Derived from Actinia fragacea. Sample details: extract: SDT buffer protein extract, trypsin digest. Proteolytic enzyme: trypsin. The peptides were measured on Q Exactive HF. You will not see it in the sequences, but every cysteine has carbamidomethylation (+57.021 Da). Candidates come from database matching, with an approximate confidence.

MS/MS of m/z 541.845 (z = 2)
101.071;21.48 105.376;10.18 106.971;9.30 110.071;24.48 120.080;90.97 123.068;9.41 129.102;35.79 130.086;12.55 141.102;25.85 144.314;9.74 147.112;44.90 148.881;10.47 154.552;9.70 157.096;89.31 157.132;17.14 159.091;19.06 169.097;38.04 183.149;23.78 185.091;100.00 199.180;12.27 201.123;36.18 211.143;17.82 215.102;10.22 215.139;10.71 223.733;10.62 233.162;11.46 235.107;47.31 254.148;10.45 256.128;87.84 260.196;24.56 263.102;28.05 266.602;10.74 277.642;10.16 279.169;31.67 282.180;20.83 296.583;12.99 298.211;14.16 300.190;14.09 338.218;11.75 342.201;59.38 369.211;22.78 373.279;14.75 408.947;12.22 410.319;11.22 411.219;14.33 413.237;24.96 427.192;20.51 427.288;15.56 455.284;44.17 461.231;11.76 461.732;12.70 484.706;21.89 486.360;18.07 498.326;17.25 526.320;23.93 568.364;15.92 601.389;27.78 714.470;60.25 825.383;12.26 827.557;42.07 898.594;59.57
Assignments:
129.102: y_1-H2O
130.086: y_1-NH3
147.112: y_1
157.096: a_2
185.091: b_2
256.128: b_3
260.196: y_2
282.180: internal-PAI
298.211: internal-AIL
342.201: internal-ILD
369.211: b_4
373.279: y_3
413.237: internal-AILD
455.284: internal-ILDI
486.360: y_4
498.326: y_9²⁺
601.389: y_5
714.470: y_6
827.557: y_7
898.594: y_8
Putative peptide: SPAILDILLK
How sure: 99%
Other possibilities: n/a
Modifications: none | Elemental formula: C51H91N11O14 | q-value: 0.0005 | Protein match: Calcium-binding protein 39-like (LOC116294103, A0A6P8HMB5) | Location: 287-296 | Measured neutral mass: 1081.675 Da | Stretches of unproven order: none